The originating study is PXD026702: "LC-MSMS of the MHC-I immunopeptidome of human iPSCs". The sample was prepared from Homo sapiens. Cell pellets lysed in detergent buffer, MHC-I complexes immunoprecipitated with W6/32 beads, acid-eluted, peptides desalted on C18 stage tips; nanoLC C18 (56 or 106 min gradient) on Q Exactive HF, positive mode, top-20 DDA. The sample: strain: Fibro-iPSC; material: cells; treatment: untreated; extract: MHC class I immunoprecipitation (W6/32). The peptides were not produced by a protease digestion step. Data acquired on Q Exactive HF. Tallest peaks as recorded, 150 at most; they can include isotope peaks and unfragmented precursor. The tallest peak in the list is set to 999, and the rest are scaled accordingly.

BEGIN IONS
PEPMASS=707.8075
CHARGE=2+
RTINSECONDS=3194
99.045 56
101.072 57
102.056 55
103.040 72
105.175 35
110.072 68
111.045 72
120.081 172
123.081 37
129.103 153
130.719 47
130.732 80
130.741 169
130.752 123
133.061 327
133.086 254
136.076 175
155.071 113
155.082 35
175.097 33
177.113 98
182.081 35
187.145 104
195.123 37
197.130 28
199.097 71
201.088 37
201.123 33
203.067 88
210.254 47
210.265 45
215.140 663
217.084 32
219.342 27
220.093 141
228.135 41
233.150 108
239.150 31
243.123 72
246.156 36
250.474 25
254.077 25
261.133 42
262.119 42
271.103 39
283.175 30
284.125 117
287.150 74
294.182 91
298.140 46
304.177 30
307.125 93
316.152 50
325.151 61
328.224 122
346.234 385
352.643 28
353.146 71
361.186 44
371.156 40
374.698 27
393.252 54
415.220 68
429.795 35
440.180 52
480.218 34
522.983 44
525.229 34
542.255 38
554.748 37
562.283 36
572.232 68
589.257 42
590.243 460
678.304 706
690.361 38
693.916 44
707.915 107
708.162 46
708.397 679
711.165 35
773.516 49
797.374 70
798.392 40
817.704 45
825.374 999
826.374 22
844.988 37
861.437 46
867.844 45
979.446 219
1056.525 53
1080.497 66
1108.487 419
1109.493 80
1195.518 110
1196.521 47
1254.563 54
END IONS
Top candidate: FRQMDFPGESSN [secure, 99%]
Modified residues: none | Formula: C60H87N17O21S | Monoisotopic mass: 1413.5983 Da | Share of listed intensity explained: 44% | Backbone bonds with an ion: 7 of 11 | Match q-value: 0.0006 | Source protein: Zinc finger protein 638 (ZNF638, Q14966) | Protein positions: 269-280 | Order not shown by the fragments: F1-R2, Q3-D5, P7-G8
Labelled peaks: 101.072 [immonium Q] | 102.056 [immonium E] | 120.081 [immonium F] | 133.061 [y_1] | 155.082 [PG internal] | 203.067 [y_2-NH3] | 217.084 [ES internal] | 220.093 [y_2] | 284.125 [PGE internal] | 287.150 [b_2-NH3] | 304.177 [b_2] | 307.125 [y_3] | 371.156 [PGES internal] | 554.748 [b_9++] | 572.232 [y_6-H2O] | 589.257 [b_10-H2O++] | 590.243 [y_6] | 678.304 [b_5] | 797.374 [a_6] | 825.374 [b_6] | 826.374 [b_6 M+1] | 979.446 [b_8] | 1080.497 [a_9] | 1108.487 [b_9] | 1109.493 [b_9 M+1] | 1195.518 [b_10] | 1196.521 [b_10 M+1]